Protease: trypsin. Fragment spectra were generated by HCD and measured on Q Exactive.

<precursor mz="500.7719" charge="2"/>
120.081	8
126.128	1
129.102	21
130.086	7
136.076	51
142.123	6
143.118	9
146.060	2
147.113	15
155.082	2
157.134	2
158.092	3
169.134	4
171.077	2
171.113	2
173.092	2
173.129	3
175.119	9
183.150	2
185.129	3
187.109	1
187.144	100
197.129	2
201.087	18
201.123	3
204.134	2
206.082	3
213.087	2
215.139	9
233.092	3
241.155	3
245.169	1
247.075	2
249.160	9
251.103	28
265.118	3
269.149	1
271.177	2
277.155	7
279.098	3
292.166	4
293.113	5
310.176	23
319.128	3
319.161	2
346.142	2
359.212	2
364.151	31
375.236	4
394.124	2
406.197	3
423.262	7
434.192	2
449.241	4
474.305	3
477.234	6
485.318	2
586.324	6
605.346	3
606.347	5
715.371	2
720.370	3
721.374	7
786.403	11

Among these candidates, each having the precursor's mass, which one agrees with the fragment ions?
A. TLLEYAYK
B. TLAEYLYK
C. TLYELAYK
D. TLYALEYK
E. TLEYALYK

TLAEYLYK, listed as B.

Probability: 99%
Interpreted peaks: a2 = 187.144; Y immonium = 136.076; internal-AEY = 364.151; y2 = 310.176; y1-H2O = 129.102; internal-AE = 201.087; y1 = 147.113; y6 = 786.403; b2 = 215.139; internal-YL-CO = 249.160; y1-NH3 = 130.086; internal-YL = 277.155; y3 = 423.262; y4 = 586.324; internal-LAEY = 477.234; internal-EY = 293.113; y2-H2O = 292.166; internal-LA = 185.129; internal-EYL = 406.197; internal-EY-CO = 265.118; y5 = 715.371; internal-AE-CO = 173.092; b2-H2O = 197.129; internal-LA-CO = 157.134; internal-AEY-H2O = 346.142
Looks chimeric with: DYDMVSLR (2+, m/z 499.74): y1 = 175.119; b2 = 279.098; y3 = 375.236; b3 = 394.124; y4 = 474.305; y5 = 605.346; y6 = 720.370